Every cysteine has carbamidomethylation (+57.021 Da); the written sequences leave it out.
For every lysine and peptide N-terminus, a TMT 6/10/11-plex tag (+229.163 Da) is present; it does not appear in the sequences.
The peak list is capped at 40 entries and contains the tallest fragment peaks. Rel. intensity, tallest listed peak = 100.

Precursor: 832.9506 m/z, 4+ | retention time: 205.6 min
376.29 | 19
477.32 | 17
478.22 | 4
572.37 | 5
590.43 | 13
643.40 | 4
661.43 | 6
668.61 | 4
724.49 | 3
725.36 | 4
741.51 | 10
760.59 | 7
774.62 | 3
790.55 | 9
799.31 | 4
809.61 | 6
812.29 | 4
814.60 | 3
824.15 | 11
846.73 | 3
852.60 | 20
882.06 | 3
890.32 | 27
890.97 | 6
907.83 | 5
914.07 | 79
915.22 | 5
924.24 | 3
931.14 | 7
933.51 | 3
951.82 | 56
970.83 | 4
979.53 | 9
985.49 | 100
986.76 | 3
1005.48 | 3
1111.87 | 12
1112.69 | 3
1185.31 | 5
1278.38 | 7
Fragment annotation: 376.29: y1 | 477.32: y2 | 590.43: y3 | 1111.87: b17 2+ | 741.51: b5-NH3 | 760.59: b13 2+ | 1278.38: b20 2+ | 661.43: y4 | 1185.31: b18 2+ | 572.37: y3-H2O | 643.40: y4-H2O | 478.22: y2 M+1 | 774.62: y5
Best match: TGLEQGNDAGYLAESEKFGELALTK - good
Modified residues: only the fixed ones; Formula: C139[13C]12H241N32[15N]3O48; Matched intensity: 22%; Bonds covered: 8 of 24; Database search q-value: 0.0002; Species: Rattus norvegicus; Observed mass: 3327.773 Da; Order taken from the database: T1-A13, E14-K17, G19-E20

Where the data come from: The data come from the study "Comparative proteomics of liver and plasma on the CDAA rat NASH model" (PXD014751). The sample was taken from Rattus norvegicus. Proteins were subjected to digestion with trypsin. The instrument in this experiment was Orbitrap Fusion Lumos; ions were fragmented by CID. Fragment m/z values are accurate only to about 0.5.